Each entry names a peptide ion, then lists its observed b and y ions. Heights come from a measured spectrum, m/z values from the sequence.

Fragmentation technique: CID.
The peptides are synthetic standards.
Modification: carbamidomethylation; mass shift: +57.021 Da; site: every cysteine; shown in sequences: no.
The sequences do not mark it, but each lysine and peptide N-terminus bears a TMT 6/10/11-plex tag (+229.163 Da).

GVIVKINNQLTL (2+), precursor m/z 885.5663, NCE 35
• 287.1917: 4 <b1>
• 386.2601: 6 <b2>
• 499.3441: 9 <b3>
• 534.8809: 4 <b6^2>
• 586.8636: 1 <y8^2>
• 588.3351: 1 <y5>
• 591.9023: 12 <b7^2>
• 598.4125: 6 <b4>
• 636.3979: 2 <y9^2>
• 648.9238: 6 <b8^2>
• 692.9399: 5 <y10^2>
• 702.3781: 2 <y6>
• 712.9531: 41 <b9^2>
• 742.4741: 10 <y11^2>
• 769.4952: 42 <b10^2>
• 815.4622: 2 <y7>
• 820.0190: 100 <b11^2>
• 955.6705: 7 <b5>
• 1068.7545: 6 <b6>
• 1172.7201: 6 <y8>
• 1182.7975: 4 <b7>
• 1271.7885: 5 <y9>
• 1296.8403: 3 <b8>
• 1384.8726: 5 <y10>
• 1424.8989: 1 <b9>

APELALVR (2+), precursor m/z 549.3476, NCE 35
• 175.1190: 16 <y1>
• 229.6579: 4 <y4^2>
• 274.1874: 4 <y2>
• 301.2073: 46 <b1>
• 387.2714: 2 <y3>
• 399.2476: 2 <y7^2>
• 458.3085: 4 <y4>
• 527.3027: 38 <b3>
• 571.3926: 32 <y5>
• 640.3867: 15 <b4>
• 700.4352: 2 <y6>
• 711.4238: 41 <b5>
• 797.4880: 100 <y7>
• 824.5079: 43 <b6>
• 923.5764: 28 <b7>

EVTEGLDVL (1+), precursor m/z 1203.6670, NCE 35
• 359.2128: 10 <b1>
• 458.2812: 17 <b2>
• 459.2813: 10 <y4>
• 559.3289: 13 <b3>
• 688.3715: 33 <b4>
• 745.3929: 27 <b5>
• 746.3931: 33 <y7>
• 858.4770: 33 <b6>
• 973.5040: 100 <b7>
• 1072.5724: 37 <b8>

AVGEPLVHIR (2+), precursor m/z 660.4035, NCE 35
• 288.2030: 6 <y2>
• 301.2073: 31 <b1>
• 367.7372: 1 <y6^2>
• 400.2757: 21 <b2>
• 425.2619: 8 <y3>
• 432.2585: 1 <y7^2>
• 457.2972: 12 <b3>
• 460.7693: 2 <y8^2>
• 510.3035: 2 <y9^2>
• 516.8056: 43 <b8^2>
• 524.3303: 5 <y4>
• 573.3477: 14 <b9^2>
• 586.3398: 78 <b4>
• 637.4144: 24 <y5>
• 683.3926: 4 <b5>
• 734.4672: 100 <y6>
• 796.4766: 20 <b6>
• 863.5098: 7 <y7>
• 895.5450: 51 <b7>
• 920.5312: 52 <y8>
• 1019.5997: 33 <y9>
• 1032.6040: 18 <b8>
• 1145.6880: 21 <b9>

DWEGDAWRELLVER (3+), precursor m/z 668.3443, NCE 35
• 304.1616: 1 <y2>
• 345.1971: 7 <b1>
• 403.2299: 2 <y3>
• 457.7745: 2 <y7^2>
• 516.3140: 5 <y4>
• 531.2765: 3 <b2>
• 550.8142: 2 <y8^2>
• 586.3328: 100 <y9^2>
• 623.2961: 7 <b8^2>
• 629.3981: 9 <y5>
• 643.8462: 3 <y10^2>
• 660.3190: 10 <b3>
• 672.3569: 3 <y11^2>
• 687.8174: 6 <b9^2>
• 717.3405: 1 <b4>
• 736.8782: 1 <y12^2>
• 744.3595: 8 <b10^2>
• 758.4407: 12 <y6>
• 800.9015: 11 <b11^2>
• 829.9179: 24 <y13^2>
• 832.3675: 56 <b5>
• 850.4357: 19 <b12^2>
• 903.4046: 8 <b6>
• 914.9570: 47 <b13^2>
• 1089.4839: 2 <b7>

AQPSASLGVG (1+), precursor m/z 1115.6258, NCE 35
• 429.2659: 29 <b2>
• 526.3187: 3 <b3>
• 613.3507: 10 <b4>
• 684.3878: 27 <b5>
• 687.3672: 12 <y8>
• 771.4199: 46 <b6>
• 815.4258: 2 <y9>
• 884.5039: 57 <b7>
• 941.5254: 66 <b8>
• 1040.5938: 100 <b9>

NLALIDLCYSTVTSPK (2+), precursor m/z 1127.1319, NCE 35
• 344.2131: 9 <b1>
• 376.2757: 64 <y1>
• 457.2972: 52 <b2>
• 473.3285: 52 <y2>
• 528.3343: 53 <b3>
• 560.3605: 21 <y3>
• 636.3288: 4 <y9^2>
• 641.4184: 41 <b4>
• 661.4082: 59 <y4>
• 692.8708: 14 <y10^2>
• 754.5024: 44 <b5>
• 760.4766: 13 <y5>
• 806.9263: 8 <y12^2>
• 861.5243: 6 <y6>
• 863.4684: 12 <y13^2>
• 869.5294: 100 <b6>
• 898.9869: 25 <y14^2>
• 948.5563: 45 <y7>
• 955.5289: 5 <y15^2>
• 982.6135: 25 <b7>
• 1111.6196: 78 <y8>
• 1271.6503: 42 <y9>
• 1305.7074: 40 <b9>
• 1384.7344: 27 <y10>
• 1392.7395: 4 <b10>
• 1493.7871: 19 <b11>
• 1499.7614: 21 <y11>
• 1592.8556: 19 <b12>
• 1612.8453: 25 <y12>
• 1693.9032: 7 <b13>
• 1725.9294: 4 <y13>
• 1780.9353: 12 <b14>
• 1796.9666: 4 <y14>
• 1877.9880: 4 <b15>
• 1910.0507: 6 <y15>

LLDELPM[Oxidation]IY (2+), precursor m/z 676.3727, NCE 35
• 295.1652: 4 <y2>
• 456.3383: 2 <b2>
• 539.2534: 60 <y4>
• 571.3653: 15 <b3>
• 652.3375: 2 <y5>
• 700.4079: 3 <b4>
• 813.4919: 100 <b5>
• 1057.5801: 25 <b7>
• 1170.6642: 2 <b8>

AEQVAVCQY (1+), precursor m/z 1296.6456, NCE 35
• 430.2499: 12 <b2>
• 470.1704: 2 <y3>
• 558.3085: 39 <b3>
• 640.2759: 1 <y5>
• 657.3769: 48 <b4>
• 728.4140: 89 <b5>
• 827.4824: 100 <b6>
• 867.4029: 1 <y7>
• 987.5131: 36 <b7>
• 996.4455: 2 <y8>
• 1115.5717: 57 <b8>

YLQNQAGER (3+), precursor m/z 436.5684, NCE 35
• 175.1190: 11 <y1>
• 280.6430: 3 <y5^2>
• 304.1616: 6 <y2>
• 337.6645: 23 <y6^2>
• 361.1830: 54 <y3>
• 393.2336: 29 <b1>
• 401.6937: 57 <y7^2>
• 432.2201: 22 <y4>
• 458.2358: 4 <y8^2>
• 506.3176: 100 <b2>
• 560.2787: 21 <y5>
• 634.3762: 23 <b3>
• 674.3217: 62 <y6>
• 748.4191: 2 <b4>
• 802.3802: 4 <y7>

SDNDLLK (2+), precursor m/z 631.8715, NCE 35
• 317.2022: 5 <b1>
• 359.2390: 4 <y4^2>
• 376.2757: 42 <y1>
• 432.2292: 49 <b2>
• 473.7740: 3 <y6^2>
• 489.3598: 19 <y2>
• 546.2721: 12 <b3>
• 602.4438: 100 <y3>
• 661.2991: 100 <b4>
• 717.4708: 7 <y4>
• 774.3831: 17 <b5>
• 831.5137: 50 <y5>
• 887.4672: 25 <b6>
• 946.5406: 9 <y6>